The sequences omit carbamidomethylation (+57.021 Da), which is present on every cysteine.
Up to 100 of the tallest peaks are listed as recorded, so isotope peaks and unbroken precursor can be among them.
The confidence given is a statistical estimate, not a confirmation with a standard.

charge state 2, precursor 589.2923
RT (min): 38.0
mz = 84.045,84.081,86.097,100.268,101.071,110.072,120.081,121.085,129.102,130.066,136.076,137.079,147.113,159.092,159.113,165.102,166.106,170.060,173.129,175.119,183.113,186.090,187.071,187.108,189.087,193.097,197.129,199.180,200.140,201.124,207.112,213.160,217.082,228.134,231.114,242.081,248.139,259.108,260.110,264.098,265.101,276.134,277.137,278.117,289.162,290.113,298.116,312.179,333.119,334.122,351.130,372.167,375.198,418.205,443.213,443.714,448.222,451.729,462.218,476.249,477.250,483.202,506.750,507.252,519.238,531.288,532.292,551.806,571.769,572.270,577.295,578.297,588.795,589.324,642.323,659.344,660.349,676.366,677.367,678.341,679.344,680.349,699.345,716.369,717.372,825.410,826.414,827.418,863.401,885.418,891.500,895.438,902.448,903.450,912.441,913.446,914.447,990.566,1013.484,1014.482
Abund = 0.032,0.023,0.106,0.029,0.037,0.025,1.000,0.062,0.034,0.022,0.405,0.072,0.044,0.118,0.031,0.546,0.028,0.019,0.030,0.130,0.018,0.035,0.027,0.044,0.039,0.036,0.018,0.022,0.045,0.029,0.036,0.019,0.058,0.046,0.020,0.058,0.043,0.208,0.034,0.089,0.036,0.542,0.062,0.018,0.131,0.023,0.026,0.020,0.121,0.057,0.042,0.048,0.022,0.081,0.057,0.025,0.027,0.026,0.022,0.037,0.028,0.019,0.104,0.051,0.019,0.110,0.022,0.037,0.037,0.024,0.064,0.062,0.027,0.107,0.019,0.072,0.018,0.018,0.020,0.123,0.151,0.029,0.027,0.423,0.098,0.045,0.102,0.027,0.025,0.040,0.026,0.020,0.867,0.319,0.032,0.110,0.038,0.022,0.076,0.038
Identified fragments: 175.119 y1 +R; 289.162 y2 +N; 418.205 y3 +E; 531.288 y4 +L; 659.344 y5 +Q; 716.369 y6 +G; 902.448 y7 +W; 451.729 y7^2; 276.134 b2 +FQ; 462.218 b3 +W; 519.238 b4 +G; 642.323 y5-NH3; 699.345 y6-NH3; 885.418 y7-NH3; 443.213 y7-NH3^2; 1013.484 y8-NH3; 506.750 y8-H2O^2; 259.108 b2-NH3; 248.139 a2; 372.167 int(QWG); 84.045 E-H2O immonium; 86.097 L/I immonium; 101.071 Q immonium; 120.081 F immonium; 159.092 W immonium; 121.085 F immonium isotope; 260.110 b2-NH3 isotope; 277.137 b2 isotope; 443.714 y7-NH3^2 isotope; 507.252 y8-H2O^2 isotope; 532.292 y4 isotope; 660.349 y5 isotope; 717.372 y6 isotope; 903.450 y7 isotope; 1014.482 y8-NH3 isotope
Candidate: FQWGQLENR
Posterior probability: 99%
Modified residues: none
Theoretical neutral mass: 1176.5676 Da
Error: +2.1 ppm
Matched intensity: 59%
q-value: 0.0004
Species: Psylliodes chrysocephalus
Observed mass: 1176.570 Da
Residues the ladder does not order: F1-Q2

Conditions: The analysed material came from Psylliodes chrysocephalus. Experimental condition: material: whole body, adult females (pool of 4). Proteins were proteolysed with trypsin. Which instrument and fragmentation? Q Exactive and HCD.